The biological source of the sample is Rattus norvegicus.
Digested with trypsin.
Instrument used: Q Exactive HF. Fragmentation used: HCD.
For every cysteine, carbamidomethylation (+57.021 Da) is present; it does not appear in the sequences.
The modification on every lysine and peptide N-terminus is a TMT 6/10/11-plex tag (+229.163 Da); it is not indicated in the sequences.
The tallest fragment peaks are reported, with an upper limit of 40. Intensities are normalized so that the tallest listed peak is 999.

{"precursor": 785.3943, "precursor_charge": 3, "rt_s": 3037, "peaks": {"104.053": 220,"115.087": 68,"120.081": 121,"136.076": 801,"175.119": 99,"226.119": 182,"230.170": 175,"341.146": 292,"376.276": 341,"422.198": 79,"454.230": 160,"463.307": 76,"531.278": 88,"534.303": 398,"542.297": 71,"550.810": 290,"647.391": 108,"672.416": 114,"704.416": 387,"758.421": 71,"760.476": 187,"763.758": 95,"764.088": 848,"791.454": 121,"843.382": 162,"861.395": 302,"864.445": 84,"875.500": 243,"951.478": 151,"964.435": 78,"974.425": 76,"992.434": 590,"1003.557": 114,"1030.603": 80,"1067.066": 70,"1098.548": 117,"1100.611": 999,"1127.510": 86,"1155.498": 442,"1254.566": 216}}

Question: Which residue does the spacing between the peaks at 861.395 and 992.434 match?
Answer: The step is 131.039; methionine (M) has residue mass 131.040 and matches it.

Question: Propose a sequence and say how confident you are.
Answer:
1. WN[+0.9840]GEGSMYVPQDLLPVYR: 98%

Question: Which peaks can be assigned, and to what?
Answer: 104.05 is Imm-M | 136.08 is Imm-Y | 175.12 is y1+ | 226.12 is int PQ | 230.17 is whole tag | 341.15 is int PQD | 454.23 is int PQDL | 531.28 is b2+ | 534.30 is y4+ | 542.30 is y9-NH3++ | 550.81 is y9++ | 647.39 is y5+ | 760.48 is y6+ | 843.38 is b6-H2O+ | 861.40 is b6+ | 875.50 is y7+ | 964.44 is a7+ | 974.43 is b7-H2O+ | 992.43 is b7+ | 1003.56 is y8+ | 1100.61 is y9+ | 1127.51 is a8+ | 1155.50 is b8+ | 1254.57 is b9+

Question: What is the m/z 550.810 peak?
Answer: The peak at m/z 550.810 is the ion y9++, which here means the last 9 residues (PQDLLPVYR), charge 2+.

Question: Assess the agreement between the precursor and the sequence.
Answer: We calculate m/z 785.3945, so the error is -0.2 ppm.

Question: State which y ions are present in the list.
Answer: y1, y4, y5, y6, y7, y8 and y9.